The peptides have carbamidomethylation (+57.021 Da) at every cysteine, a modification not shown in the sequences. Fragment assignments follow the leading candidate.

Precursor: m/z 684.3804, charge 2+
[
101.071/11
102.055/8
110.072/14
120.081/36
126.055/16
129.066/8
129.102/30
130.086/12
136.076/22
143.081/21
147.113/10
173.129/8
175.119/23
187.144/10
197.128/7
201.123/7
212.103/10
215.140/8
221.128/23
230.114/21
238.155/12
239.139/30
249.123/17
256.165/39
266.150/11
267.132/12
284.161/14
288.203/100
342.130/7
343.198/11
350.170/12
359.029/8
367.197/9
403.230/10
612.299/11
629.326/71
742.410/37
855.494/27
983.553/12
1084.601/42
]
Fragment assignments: 175.119: y1; 288.203: y2; 403.230: y3; 629.326: y5; 742.410: y6; 855.494: y7; 983.553: y8; 1084.601: y9; 284.161: b2; 612.299: y5-NH3; 266.150: b2-H2O; 267.132: b2-NH3; 367.197: b3-H2O; 143.081: a1; 256.165: a2; 187.144: internal IT-CO; 197.128: internal IT-H2O; 212.103: internal TQ-H2O; 215.140: internal IT; 230.114: internal TQ; 342.130: internal PED; 343.198: internal ITQ; 101.071: immonium Q; 102.055: immonium E
Sequence: (+42.01)-QITQLLPEDLR (secure, 99%)
Modifications: acetylation on the N-terminus
Elemental formula: C60H102N16O20
Calculated mass: 1366.7456 Da
Error: +0.5 ppm
Share of listed intensity explained: 67%
From protein: 5'-deoxynucleotidase HDDC2 (HDDC2, Q7Z4H3)
Position in protein: 108-118
Taxon: Homo sapiens
Neutral mass: 1366.746 Da
Order not fixed by the main ion series: Q1-I2, P7-E8

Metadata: Species: Homo sapiens. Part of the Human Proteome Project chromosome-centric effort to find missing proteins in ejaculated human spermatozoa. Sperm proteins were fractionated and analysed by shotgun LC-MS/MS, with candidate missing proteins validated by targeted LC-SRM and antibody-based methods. Conditions of this sample: material: ejaculated spermatozoa. The proteins had been digested by trypsin. These are HCD spectra.